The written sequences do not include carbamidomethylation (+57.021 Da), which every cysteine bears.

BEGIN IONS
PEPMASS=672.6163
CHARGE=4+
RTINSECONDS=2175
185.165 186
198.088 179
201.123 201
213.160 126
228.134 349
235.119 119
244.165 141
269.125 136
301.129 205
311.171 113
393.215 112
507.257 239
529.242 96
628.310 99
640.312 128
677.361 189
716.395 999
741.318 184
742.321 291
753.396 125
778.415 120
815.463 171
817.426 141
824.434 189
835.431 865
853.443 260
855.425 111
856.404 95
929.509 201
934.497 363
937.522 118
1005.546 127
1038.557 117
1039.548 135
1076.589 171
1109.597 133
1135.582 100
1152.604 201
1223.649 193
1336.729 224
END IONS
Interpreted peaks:
853.443,y8
1039.548,y20^2+
228.134,b2 +IN
1152.604,b10
1336.729,b12 +LA
393.215,y3-H2O
507.257,y4-H2O
677.361,y6-H2O
778.415,y7-H2O
835.431,y8-H2O
934.497,y9-H2O
1005.546,b9-H2O
1135.582,b10-NH3
824.434,b16-NH3^2+
937.522,b19-H2O^2+
235.119,int. PH
640.312,int. PHLYE
753.396,int. PHLYEL
Suggested sequence: INATLPHLYELALGGTAVGTGLNTYK
How sure: 60%
Other contenders: anything else - 40%
Further peaks fit a co-eluting peptide: DIWNVPTTLER [z=2] - b4 529.242, b5 628.310, y6 716.395, y7 815.463, y8 929.509

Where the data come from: The sample was obtained from Trichuris suis. The proteins had been digested by trypsin. The experiment used Q Exactive as its mass spectrometer.